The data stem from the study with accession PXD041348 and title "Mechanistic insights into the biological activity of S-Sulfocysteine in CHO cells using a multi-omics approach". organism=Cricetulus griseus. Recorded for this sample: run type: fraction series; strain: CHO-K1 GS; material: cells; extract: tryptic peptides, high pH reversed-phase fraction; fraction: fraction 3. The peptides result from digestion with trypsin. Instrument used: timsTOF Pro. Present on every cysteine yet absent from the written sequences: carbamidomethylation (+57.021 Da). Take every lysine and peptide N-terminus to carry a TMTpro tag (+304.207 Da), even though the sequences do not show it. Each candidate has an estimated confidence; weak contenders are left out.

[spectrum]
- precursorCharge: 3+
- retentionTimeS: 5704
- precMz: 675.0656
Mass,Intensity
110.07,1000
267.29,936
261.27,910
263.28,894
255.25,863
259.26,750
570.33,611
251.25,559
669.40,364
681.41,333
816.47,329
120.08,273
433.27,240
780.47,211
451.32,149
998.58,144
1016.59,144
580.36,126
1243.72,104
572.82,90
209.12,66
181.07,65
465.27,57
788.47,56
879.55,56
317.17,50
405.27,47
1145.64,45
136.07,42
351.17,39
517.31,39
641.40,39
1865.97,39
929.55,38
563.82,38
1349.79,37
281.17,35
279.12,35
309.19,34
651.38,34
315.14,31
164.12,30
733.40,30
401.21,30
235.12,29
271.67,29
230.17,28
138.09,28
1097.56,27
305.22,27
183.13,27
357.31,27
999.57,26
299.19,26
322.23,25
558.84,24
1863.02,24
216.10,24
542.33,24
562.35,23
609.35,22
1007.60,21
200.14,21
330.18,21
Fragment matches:
y1	451.32
y2	580.36
y3	681.41
y4	780.47
y5	879.55
y6	1007.60
b1	433.27
b2	570.33
b3	669.40
b4	816.47
b5	929.55
b6	1016.59
b7^2	572.82
y2-18	562.35
b3-18	651.38
b7-18^2	563.82
a1	405.27
a2	542.33
a3	641.40
a4	788.47
immonium H	110.07
immonium F	120.08
Top hit: QHVFISQVVTEK - 0.99
Precursor mass error: -0.5 ppm; Order not fixed by the main ion series: none